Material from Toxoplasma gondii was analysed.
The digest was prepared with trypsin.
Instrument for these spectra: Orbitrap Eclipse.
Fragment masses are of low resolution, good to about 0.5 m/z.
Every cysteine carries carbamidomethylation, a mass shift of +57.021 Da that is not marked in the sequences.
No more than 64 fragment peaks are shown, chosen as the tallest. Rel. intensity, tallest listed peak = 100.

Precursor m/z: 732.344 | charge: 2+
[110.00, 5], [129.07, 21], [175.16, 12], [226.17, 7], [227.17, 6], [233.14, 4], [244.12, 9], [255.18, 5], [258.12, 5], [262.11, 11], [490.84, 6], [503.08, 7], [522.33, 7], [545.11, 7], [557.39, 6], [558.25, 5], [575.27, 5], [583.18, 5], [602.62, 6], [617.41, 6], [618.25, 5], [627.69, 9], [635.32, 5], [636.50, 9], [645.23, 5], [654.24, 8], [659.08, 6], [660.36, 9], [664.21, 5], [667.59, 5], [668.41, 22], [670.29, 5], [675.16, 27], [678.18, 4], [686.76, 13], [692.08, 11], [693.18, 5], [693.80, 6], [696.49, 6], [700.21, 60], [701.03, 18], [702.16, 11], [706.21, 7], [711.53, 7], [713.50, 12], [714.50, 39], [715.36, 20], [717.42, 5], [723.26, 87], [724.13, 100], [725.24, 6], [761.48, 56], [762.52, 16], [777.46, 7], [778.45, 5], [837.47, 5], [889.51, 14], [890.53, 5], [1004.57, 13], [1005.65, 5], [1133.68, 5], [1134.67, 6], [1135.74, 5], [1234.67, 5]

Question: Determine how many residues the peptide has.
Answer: The peptide is 13 residues long.

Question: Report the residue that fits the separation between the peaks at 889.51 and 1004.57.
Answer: Delta = 115.06; match: aspartate (D) (residue mass 115.03).

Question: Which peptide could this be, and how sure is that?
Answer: QTTEDKPAAMESR [0.99]

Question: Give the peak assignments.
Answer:
- precursor-H2O++, 723.26
- y7+, 761.48
- y12++, 668.41
- y7+ isotope, 762.52
- y8+, 889.51
- y9+, 1004.57
- y1+, 175.16
- y2+, 262.11
- b12-H2O++, 636.50
- y2-H2O+, 244.12
- y4+, 522.33
- b5-H2O+, 557.39
- y9+ isotope, 1005.65
- y8+ isotope, 890.53
- y11+, 1234.67
- y10+, 1133.68

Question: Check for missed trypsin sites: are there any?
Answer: There are none.

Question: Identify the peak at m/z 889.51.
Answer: m/z 889.51 is labelled y8+, which refers to the last 8 residues (KPAAMESR), charge 1+.

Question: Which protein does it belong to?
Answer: Uncharacterized protein (TGME49_225020, S8G5Q1), residues 667 to 679.

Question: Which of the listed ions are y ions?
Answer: y1, y2, y4, y7, y8, y9, y10, y11 and y12.